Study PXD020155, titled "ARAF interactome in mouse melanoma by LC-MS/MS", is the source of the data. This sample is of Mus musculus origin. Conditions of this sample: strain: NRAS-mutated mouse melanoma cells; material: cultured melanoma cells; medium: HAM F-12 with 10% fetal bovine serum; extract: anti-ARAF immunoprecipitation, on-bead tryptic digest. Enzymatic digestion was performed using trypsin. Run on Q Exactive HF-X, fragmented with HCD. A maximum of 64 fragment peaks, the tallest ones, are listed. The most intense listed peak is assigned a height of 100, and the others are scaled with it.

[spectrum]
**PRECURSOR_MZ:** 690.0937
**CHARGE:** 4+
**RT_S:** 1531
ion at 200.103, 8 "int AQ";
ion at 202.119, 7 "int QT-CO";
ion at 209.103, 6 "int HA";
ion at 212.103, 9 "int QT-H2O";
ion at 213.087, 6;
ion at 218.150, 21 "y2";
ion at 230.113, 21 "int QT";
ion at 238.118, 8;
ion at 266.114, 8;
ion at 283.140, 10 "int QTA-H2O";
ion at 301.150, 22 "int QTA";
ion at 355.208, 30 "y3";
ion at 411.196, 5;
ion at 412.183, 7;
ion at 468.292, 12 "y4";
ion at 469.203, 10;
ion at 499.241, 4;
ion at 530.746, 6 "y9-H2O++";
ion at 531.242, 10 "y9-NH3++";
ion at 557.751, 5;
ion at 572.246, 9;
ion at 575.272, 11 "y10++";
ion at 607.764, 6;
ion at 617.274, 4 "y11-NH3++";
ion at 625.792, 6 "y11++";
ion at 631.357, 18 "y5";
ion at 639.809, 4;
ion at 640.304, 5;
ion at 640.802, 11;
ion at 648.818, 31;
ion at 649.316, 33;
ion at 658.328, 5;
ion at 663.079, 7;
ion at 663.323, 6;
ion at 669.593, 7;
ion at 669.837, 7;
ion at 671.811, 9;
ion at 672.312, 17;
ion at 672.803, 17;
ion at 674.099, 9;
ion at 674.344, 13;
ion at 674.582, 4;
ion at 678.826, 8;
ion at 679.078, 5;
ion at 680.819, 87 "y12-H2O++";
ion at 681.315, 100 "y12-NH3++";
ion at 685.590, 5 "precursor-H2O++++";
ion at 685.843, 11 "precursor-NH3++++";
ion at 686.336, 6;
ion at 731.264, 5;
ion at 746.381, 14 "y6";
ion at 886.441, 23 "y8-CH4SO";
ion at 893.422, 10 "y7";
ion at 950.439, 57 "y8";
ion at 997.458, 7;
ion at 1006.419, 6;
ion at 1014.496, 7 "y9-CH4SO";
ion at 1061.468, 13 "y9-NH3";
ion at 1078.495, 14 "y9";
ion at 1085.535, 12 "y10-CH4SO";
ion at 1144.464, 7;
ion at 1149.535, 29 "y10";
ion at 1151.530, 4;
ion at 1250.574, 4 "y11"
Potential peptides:
- FQM(ox)FQLIDIARQTAQGM(ox)DYLHAK	0.90
Mods: oxidation on M3 and oxidation on M17
Molecular formula: C122H189N33O36S2
Theoretical neutral mass: 2756.3414 Da
Precursor mass error: +1.5 ppm
Intensity explained: 66%
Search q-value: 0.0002
Taxon: Mus musculus
Measured neutral mass: 2756.346 Da
Order not fixed by the main ion series: F1-Q12, A22-K23